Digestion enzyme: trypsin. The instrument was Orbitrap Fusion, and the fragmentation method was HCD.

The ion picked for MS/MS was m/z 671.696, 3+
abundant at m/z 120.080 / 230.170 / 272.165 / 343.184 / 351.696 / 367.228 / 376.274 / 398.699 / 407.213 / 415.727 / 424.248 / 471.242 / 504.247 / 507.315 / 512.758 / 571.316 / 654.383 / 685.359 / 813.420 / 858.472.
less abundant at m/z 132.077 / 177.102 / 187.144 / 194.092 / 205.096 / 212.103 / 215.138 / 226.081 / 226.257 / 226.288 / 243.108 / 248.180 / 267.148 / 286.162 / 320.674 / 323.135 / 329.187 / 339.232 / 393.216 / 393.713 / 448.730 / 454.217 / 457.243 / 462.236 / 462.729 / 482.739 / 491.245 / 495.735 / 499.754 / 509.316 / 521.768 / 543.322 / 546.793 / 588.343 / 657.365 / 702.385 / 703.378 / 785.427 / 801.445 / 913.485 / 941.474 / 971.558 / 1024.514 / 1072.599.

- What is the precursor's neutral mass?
  First m/z − 1.00728, then × 3: 2012.066 Da.

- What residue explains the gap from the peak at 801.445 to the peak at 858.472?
  The gap is 57.027, which matches glycine (G), residue mass 57.021.

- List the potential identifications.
  #1 [TMT6plex]-HGFNQQTLGFFMK[TMT6plex], 0.99

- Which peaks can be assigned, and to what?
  {"F immonium": 120.080, "int(GF-CO)": 177.102, "int(TL-CO)": 187.144, "int(GF)": 205.096, "int(TL)": 215.138, "cleaved tag": 230.170, "int(NQ)": 243.108, "b_3(2+)": 286.162, "a_1": 339.232, "b_4(2+)": 343.184, "b_1": 367.228, "y_1": 376.274, "b_5-NH3(2+)": 398.699, "b_5(2+)": 407.213, "b_2": 424.248, "b_6-H2O(2+)": 462.236, "b_6-NH3(2+)": 462.729, "b_6(2+)": 471.242, "y_2": 507.315, "b_7-H2O(2+)": 512.758, "b_7(2+)": 521.768, "a_3": 543.322, "b_3": 571.316, "y_3": 654.383, "a_4": 657.365, "b_4": 685.359, "a_5": 785.427, "y_4": 801.445, "b_5": 813.420, "y_5": 858.472, "a_6": 913.485, "b_6": 941.474, "y_6": 971.558, "b_7-H2O": 1024.514, "y_7": 1072.599}

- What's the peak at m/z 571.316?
  m/z: 571.316 | Ion: b_3 | Description: the first 3 residues (HGF), charge 1+